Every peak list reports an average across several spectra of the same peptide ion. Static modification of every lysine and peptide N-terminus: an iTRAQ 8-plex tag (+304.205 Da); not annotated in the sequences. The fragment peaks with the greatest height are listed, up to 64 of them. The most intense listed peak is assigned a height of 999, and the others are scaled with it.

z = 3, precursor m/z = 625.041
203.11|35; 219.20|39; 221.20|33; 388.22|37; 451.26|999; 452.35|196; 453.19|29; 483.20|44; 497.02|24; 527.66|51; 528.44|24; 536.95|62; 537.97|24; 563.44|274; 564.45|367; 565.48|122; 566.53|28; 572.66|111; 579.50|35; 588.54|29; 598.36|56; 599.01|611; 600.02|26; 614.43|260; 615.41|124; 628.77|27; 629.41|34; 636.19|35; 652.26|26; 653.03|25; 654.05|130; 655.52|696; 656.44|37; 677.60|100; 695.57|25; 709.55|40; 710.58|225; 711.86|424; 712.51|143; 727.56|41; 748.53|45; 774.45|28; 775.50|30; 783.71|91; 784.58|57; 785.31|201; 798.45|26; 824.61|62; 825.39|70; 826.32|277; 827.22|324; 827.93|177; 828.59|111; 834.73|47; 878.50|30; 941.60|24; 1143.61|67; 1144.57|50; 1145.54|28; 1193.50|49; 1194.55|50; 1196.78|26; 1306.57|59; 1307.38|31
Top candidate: MFDTAALAALLK
Estimated confidence: 0.99
Mods: only the fixed ones
Molecular formula: C72[13C]14H145N19[15N]2O22S
Matched intensity: 54%
Protein: Translocase of chloroplast 159, chloroplastic (TOC159, O81283)
Protein's organism: Arabidopsis thaliana
Peak labels: 451.26 (y(1)), 564.45 (y(2)), 677.60 (y(3)), 748.53 (y(4)), 588.54 (y(9) 2+), 941.60 (b(6)), 563.44 (b(8) 2+), 1196.78 (b(9)), 599.01 (b(9) 2+), 655.52 (b(10) 2+), 711.86 (b(11) 2+), 710.58 (y(11)-H2O 2+), 452.35 (y(1) iso1), 565.48 (y(2) iso1)

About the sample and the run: Sample species: Arabidopsis thaliana. Fragmentation type: CID. Fragment tolerance: 0.5 m/z.